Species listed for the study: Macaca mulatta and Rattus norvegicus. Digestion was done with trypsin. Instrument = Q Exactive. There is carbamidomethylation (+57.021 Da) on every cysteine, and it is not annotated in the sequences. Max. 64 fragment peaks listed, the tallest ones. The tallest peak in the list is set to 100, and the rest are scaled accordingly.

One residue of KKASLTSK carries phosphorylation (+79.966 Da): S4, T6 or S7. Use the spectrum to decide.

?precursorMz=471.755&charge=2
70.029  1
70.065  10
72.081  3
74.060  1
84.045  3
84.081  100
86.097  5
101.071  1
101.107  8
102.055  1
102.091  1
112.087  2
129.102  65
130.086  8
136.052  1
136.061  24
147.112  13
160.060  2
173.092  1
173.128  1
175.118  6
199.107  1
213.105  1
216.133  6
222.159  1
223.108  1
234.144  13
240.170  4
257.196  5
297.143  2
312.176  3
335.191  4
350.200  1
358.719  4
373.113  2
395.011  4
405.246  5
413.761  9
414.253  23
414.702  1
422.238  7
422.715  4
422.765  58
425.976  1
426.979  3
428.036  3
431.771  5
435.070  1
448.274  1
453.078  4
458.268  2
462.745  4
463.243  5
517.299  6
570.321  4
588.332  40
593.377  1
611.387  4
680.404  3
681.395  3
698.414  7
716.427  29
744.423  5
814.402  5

Site = S4; peptide = KKAS[Phospho]LTSK. y3 at 335.191 and y4 at 448.274: consistent with S4, not with T6. y2 at 234.144, y3 at 335.191 and y4 at 448.274 will fit S4 but will not fit S7.

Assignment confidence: almost certain
Ion assignments: 74.060 [immonium T]; 84.081 [immonium K-NH3]; 86.097 [immonium L/I]; 101.107 [a1]; 129.102 [y1-H2O]; 130.086 [y1-NH3]; 147.112 [y1]; 216.133 [y2-H2O]; 234.144 [y2]; 240.170 [b2-NH3]; 257.196 [b2]; 335.191 [y3]; 358.719 [y7-H3PO4^2]; 422.765 [precursor-H3PO4^2]; 448.274 [y4]; 462.745 [precursor-H2O^2]; 463.243 [precursor-NH3^2]; 517.299 [y5-H3PO4]; 588.332 [y6-H3PO4]; 611.387 [b6-H3PO4]; 698.414 [b7-H3PO4]; 716.427 [y7-H3PO4]; 814.402 [y7]